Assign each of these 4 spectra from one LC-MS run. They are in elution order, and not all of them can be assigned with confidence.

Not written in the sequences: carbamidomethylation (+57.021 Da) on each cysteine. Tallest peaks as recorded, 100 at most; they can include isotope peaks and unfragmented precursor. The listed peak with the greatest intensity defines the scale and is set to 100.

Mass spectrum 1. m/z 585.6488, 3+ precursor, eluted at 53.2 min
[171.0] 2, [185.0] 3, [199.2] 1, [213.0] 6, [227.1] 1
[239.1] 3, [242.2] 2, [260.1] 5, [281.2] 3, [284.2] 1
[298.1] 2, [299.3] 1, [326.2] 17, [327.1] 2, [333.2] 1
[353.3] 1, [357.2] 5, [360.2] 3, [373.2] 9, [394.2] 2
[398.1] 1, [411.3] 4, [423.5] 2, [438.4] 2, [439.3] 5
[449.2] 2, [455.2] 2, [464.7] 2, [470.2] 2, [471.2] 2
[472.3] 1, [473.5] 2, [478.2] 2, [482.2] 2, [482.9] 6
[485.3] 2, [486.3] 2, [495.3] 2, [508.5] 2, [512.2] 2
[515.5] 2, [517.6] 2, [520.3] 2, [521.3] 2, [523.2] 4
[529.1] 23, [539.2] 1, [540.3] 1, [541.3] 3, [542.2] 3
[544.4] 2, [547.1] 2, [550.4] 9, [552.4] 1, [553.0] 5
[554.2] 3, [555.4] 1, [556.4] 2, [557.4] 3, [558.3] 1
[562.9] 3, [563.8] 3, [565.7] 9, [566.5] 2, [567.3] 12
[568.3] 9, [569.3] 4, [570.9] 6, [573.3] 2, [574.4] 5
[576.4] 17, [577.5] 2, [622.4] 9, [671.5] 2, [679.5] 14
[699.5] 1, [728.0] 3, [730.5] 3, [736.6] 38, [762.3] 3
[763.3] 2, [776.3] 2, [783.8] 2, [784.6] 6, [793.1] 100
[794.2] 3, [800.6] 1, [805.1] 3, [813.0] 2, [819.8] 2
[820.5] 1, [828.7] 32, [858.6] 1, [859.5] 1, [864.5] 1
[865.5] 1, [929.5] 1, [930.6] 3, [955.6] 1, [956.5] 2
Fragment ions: 793.1 = y14^2, 736.6 = y13^2, 828.7 = y15^2, 529.1 = y14^3, 679.5 = y12^2, 565.7 = y10^2, 622.4 = y11^2, 357.2 = y3, 260.1 = y2, 805.1 = b15^2, 242.2 = y2-H2O
What it could be:
* VALNNLN[+0.9840]NTEADKPIK | low
* VALNNLNN[+0.9840]TEADKPIK | low
Measured neutral mass: 1753.925 Da

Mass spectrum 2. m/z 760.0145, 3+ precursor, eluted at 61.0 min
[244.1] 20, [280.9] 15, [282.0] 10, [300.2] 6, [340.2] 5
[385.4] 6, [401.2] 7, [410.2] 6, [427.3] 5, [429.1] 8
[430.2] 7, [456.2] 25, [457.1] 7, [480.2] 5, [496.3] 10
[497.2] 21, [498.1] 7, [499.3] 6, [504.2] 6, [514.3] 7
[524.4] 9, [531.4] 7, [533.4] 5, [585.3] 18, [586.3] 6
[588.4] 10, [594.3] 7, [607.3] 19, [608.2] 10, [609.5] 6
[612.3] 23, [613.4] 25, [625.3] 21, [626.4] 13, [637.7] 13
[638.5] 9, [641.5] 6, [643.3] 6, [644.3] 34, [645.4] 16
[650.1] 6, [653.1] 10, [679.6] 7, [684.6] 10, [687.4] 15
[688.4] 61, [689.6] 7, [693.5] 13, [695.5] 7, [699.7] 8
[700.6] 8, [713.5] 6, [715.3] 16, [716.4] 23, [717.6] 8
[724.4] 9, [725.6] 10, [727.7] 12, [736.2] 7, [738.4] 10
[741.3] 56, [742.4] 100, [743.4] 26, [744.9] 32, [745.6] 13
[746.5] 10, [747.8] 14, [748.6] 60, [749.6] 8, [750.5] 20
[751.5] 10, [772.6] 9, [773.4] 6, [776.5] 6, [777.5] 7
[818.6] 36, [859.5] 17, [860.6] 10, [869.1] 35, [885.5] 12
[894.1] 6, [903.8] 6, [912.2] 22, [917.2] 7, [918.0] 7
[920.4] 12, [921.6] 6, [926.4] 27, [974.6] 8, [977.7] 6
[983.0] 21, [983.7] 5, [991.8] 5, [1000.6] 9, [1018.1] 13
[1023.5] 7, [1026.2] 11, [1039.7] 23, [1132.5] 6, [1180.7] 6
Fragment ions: 688.4 = y12^2, 818.6 = y14^2, 869.1 = y15^2, 744.9 = y13^2, 926.4 = y16^2, 456.2 = y4, 1039.7 = y18^2, 912.2 = b16^2, 983.0 = y17^2, 625.3 = b6-H2O, 497.2 = y13^3, 244.1 = y2, 1018.1 = b18^2, 693.5 = y18^3, 637.7 = y11^2, 885.5 = b8-H2O, 457.1 = y4 M+1, 1023.5 = y9, 410.2 = b4-H2O, 643.3 = b6
What it could be:
* EALNNTFITNHYSSN[+0.9840]DPDPK | medium
* EALNNTFITN[+0.9840]HYSSNDPDPK | very low
Measured neutral mass: 2277.022 Da

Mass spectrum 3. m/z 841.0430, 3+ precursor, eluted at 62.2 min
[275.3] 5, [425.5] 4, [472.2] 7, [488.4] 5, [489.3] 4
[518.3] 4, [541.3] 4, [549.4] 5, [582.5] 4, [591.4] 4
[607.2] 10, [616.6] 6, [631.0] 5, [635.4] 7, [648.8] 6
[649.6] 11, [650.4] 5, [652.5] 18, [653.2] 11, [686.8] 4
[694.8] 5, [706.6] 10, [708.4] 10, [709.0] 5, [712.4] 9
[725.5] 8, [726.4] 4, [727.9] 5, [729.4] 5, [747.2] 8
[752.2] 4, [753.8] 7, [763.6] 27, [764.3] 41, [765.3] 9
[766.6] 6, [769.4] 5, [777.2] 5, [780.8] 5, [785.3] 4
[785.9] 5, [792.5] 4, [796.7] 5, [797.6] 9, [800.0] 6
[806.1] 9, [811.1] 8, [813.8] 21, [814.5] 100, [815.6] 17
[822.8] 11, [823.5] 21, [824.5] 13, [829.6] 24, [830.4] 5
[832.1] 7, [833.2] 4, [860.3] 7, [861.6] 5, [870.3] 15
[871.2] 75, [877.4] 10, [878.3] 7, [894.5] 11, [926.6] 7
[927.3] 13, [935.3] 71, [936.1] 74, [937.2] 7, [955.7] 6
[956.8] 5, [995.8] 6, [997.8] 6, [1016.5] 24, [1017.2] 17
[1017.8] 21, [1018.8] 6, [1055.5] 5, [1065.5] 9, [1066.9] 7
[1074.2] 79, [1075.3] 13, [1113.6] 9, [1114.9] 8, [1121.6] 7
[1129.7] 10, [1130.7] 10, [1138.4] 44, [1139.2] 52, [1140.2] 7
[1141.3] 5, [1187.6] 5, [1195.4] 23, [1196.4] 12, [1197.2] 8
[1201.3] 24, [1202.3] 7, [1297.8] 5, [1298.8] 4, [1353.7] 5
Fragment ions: 1074.2 = y19^2, 935.3 = y17^2, 1138.4 = y20^2, 764.3 = b6-H2O, 763.6 = y14^2 or b14^2, 1016.5 = y18^2, 1195.4 = y21^2, 813.8 = y15^2, 870.3 = y16^2, 877.4 = b7-H2O, 1129.7 = y20-H2O^2, 706.6 = y13^2, 797.6 = y21^3, 765.3 = b6-H2O M+1, 472.2 = b4-H2O, 1353.7 = b12, 275.3 = y2, 591.4 = y5
What it could be:
* MNEN[+0.9840]YEITNDGAATYELSNDKK | very low
* MNENYEITNDGAATYELSNDKK with an M+1 precursor | very low
* MNENYEITN[+0.9840]DGAATYELSNDKK | very low
Measured neutral mass: 2520.107 Da

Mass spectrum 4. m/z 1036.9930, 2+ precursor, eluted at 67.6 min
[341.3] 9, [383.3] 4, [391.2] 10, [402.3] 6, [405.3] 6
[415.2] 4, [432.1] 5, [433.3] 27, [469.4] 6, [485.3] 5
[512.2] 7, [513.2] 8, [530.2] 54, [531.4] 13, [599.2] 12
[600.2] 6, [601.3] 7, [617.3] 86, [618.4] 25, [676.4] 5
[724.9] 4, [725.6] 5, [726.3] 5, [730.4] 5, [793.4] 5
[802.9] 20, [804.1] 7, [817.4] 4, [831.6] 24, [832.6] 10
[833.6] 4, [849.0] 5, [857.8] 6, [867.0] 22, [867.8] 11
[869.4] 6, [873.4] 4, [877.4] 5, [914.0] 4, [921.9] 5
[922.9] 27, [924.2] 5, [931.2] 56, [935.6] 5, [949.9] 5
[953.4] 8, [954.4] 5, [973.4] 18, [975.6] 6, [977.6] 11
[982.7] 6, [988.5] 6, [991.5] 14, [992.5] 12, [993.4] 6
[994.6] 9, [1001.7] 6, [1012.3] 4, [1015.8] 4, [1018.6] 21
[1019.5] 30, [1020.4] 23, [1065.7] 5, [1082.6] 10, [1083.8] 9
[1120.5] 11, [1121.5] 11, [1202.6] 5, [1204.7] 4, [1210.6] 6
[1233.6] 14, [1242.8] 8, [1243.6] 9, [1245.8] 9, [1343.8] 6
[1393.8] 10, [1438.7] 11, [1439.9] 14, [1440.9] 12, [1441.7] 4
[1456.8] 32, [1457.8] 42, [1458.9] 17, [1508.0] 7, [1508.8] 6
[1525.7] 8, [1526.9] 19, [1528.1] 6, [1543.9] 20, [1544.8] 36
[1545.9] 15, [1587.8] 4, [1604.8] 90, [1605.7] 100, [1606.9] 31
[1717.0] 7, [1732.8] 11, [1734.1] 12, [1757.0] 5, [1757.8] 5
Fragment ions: 1605.7 = y14 M+1, 1604.8 = y14, 617.3 = y6, 931.2 = y16^2, 530.2 = y5, 1456.8 = b12, 433.3 = y4, 618.4 = y6 M+1, 831.6 = y8, 867.0 = y15^2, 802.9 = y14^2, 1543.9 = b13, 1526.9 = b13-NH3, 973.4 = y9-H2O, 1233.6 = y11, 991.5 = y9, 531.4 = y5 M+1, 599.2 = y6-H2O, 1120.5 = y10, 1732.8 = y15, 1438.7 = b12-H2O, 1082.6 = b9, 1393.8 = y12, 832.6 = y8 M+1, 341.3 = b3, 1525.7 = b13-H2O, 1242.8 = b10, 953.4 = b8, 469.4 = b4, 1528.1 = b13-NH3 M+1, 600.2 = y6-H2O M+1, 1343.8 = b11, 1065.7 = b9-NH3, 730.4 = y7, 935.6 = b8-H2O, 954.4 = b8 M+1, 1587.8 = y14-NH3, 415.2 = y4-H2O
What it could be:
* VIQQPNCLECTISPN[+0.9840]GNK | medium
* VIQQPNCLECTISPNGN[+0.9840]K | very low
Measured neutral mass: 2071.971 Da

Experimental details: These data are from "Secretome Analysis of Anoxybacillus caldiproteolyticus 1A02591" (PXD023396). Taxon: Thermaerobacillus caldiproteolyticus. Conditions of this sample: strain: 1A02591; material: culture supernatant (secretome); medium: casein medium (0.3% casein, 0.2% yeast extract, artificial seawater, pH 7.5); time: 12 h growth at 55°C; extract: TCA/acetone precipitated proteins, trypsin digest; genome: JAEILW000000000. Enzyme used for proteolysis: trypsin. How were the spectra acquired? On LTQ Orbitrap Elite, using CID. Low-resolution MS/MS; allow 0.5 m/z on fragment masses.